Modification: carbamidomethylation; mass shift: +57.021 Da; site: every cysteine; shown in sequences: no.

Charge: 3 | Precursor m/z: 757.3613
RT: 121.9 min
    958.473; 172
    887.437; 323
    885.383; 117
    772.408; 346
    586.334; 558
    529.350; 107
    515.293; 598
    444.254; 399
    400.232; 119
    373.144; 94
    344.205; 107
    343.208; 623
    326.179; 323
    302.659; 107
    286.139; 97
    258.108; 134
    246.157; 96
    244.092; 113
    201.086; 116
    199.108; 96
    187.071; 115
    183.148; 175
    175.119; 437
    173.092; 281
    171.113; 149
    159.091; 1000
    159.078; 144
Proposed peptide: AEDGAAALDAAVDAAADWAATPAR
How sure: 90%
Other candidates: none found
Mods: none; Precursor mass error: +0.4 ppm; Explained intensity: 88%; Backbone bonds with an ion: 10 of 23; Neutral mass: 2269.062 Da
Matched peaks: 159.091: imm W | 343.208: y3+ | 515.293: y5+ | 586.334: y6+ | 175.119: y1+ | 444.254: y4+ | 772.408: y7+ | 887.437: y8+ | 326.179: y3-NH3+ | 173.092: a2+ | 958.473: y9+ | 171.113: AV internal | 159.078: DA-CO internal | 258.108: DAA internal | 201.086: b2+ | 187.071: DA internal | 244.092: DGA internal | 286.139: AVD internal | 199.108: TP internal | 246.157: y2+

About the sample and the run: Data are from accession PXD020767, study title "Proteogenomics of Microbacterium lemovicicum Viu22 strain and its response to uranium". The sample material stems from Microbacterium sp. LEw-1055. The sample: strain: Viu22. The proteins were cleaved with trypsin. Acquired on Q Exactive HF.